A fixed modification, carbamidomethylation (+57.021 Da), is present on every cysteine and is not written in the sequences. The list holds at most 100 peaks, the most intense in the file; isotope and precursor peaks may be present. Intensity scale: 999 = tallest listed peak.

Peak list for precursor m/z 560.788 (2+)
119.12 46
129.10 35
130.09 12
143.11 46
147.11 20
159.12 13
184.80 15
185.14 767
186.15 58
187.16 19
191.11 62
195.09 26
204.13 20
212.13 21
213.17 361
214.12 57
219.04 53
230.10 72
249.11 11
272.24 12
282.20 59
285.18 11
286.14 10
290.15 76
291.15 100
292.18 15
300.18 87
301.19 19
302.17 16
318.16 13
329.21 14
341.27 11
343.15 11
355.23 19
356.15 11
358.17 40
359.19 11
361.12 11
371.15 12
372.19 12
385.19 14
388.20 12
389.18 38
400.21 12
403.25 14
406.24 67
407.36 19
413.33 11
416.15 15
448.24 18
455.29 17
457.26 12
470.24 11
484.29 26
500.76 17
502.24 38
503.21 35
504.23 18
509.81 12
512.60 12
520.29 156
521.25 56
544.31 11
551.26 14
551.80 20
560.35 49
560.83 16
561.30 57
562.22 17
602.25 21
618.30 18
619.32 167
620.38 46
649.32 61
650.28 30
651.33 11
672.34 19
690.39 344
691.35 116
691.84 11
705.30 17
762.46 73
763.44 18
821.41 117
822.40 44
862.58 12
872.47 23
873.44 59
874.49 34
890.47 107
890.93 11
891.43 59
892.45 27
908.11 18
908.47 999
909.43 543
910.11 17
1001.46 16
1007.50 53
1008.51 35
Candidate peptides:
- LVSMAVNDSGK, confident, 99%
Calculated monoisotopic mass: 1119.5594 Da | Intensity explained: 71% | Bond coverage: 9 of 10 | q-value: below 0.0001 | Neutral mass: 1119.561 Da
Peaks accounted for:
m/z 147.11: y(1)
m/z 291.15: y(3)
m/z 406.24: y(4)
m/z 520.29: y(5)
m/z 619.32: y(6)
m/z 690.39: y(7)
m/z 821.41: y(8)
m/z 908.47: y(9)
m/z 1007.50: y(10)
m/z 213.17: b(2)
m/z 300.18: b(3)
m/z 129.10: y(1)-H2O
m/z 389.18: y(4)-NH3
m/z 602.25: y(6)-NH3
m/z 890.47: y(9)-H2O
m/z 195.09: b(2)-H2O
m/z 282.20: b(3)-H2O
m/z 484.29: b(5)-H2O
m/z 185.14: a(2)
m/z 551.80: precursor-H2O 2+
m/z 407.36: y(4) 13C
m/z 521.25: y(5) 13C
m/z 620.38: y(6) 13C
m/z 691.35: y(7) 13C
m/z 822.40: y(8) 13C
m/z 909.43: y(9) 13C
m/z 1008.51: y(10) 13C

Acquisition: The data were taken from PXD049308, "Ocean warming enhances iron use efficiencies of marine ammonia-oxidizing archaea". The material is from Nitrosopumilus maritimus SCM1. Experimental condition: strain: SCM1; material: whole cells; medium: trace metal clean medium with 1 mM ammonia. Enzyme used for proteolysis: trypsin. Instrument used: Orbitrap Fusion. Fragment masses are of low resolution, good to about 0.5 m/z.